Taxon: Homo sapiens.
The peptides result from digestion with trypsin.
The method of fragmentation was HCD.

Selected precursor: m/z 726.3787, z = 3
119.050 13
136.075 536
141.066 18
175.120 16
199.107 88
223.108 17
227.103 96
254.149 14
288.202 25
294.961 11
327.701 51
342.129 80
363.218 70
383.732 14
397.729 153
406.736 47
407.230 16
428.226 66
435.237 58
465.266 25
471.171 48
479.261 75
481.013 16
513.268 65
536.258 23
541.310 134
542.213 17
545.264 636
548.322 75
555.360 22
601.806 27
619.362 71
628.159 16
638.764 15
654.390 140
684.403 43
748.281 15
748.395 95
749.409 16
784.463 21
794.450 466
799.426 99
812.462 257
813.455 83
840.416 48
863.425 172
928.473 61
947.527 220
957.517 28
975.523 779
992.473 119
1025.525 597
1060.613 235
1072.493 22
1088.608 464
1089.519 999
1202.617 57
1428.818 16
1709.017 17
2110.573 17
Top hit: RVGDLLASYIPEDEALM(ox)LR - 99%
Modifications: oxidation on M17
Share of listed intensity explained: 95%
Protein's organism: Homo sapiens
Neutral mass: 2176.114 Da
Peak annotations:
- 1089.52: y9
- 975.52: b9
- 545.26: y9²⁺
- 1025.53: y9-CH4SO
- 136.08: imm. Y
- 794.45: b8-H2O
- 1088.61: b10
- 812.46: b8
- 1060.61: a10
- 947.53: a9
- 863.43: y7
- 397.73: b8-H2O²⁺
- 654.39: b6
- 541.31: b5
- 992.47: y8
- 799.43: y7-CH4SO
- 227.10: int. PE
- 748.40: y6
- 199.11: int. PE-CO
- 342.13: int. PED
- 479.26: b9-H2O²⁺
- 548.32: y4
- 619.36: y5
- 363.22: b7²⁺
- 428.23: b4
- 513.27: y9-CH4SO²⁺
- 928.47: y8-CH4SO
- 435.24: y3
- 1202.62: y10
- 327.70: b6²⁺
- 471.17: int. PEDE
- 406.74: b8²⁺
- 684.40: y6-CH4SO
- 957.52: b9-H2O
- 601.81: y10²⁺
- 288.20: y2
- 536.26: y9-H2O²⁺
- 1072.49: y9-NH3
- 555.36: y5-CH4SO
- 784.46: a8
- 175.12: y1